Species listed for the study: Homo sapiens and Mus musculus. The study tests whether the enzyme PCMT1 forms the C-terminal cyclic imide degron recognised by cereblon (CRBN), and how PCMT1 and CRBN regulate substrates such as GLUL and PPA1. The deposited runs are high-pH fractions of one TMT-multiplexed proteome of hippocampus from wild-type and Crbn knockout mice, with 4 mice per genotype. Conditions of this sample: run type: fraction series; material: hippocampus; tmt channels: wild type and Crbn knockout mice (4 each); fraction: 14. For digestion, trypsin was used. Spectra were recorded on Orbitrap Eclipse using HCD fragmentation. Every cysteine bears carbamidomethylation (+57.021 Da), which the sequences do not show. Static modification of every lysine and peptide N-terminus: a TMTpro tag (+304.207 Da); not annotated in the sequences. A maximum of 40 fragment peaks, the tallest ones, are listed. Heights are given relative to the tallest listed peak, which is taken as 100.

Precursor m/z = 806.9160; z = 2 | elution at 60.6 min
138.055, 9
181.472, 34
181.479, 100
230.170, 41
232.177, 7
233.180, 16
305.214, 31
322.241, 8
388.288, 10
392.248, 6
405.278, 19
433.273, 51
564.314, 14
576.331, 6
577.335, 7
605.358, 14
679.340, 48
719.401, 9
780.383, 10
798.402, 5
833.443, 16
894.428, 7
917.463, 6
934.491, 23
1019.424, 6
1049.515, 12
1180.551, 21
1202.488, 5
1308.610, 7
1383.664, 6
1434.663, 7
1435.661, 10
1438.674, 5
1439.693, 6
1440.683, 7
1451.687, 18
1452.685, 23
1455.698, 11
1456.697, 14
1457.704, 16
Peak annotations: y3 605.36; y4 719.40; y5 833.44; y6 934.49; y7 1049.52; y8 1180.55; b1 433.27; b2 564.31; b3 679.34; b4 780.38; b5 894.43; y6-17 917.46; a1 405.28; parent-17^2+ 798.40; whole tag 305.21
Suggested sequence: QMDTNND[-18.0106]GK
Assignment confidence: 90%
Modified residues: dehydration on D7; Calculated mass: 1611.8172 Da; Precursor mass error: +0.2 ppm; Intensity explained: 43%; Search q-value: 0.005; Precursor neutral mass: 1611.817 Da; Order taken from the database: D7-K9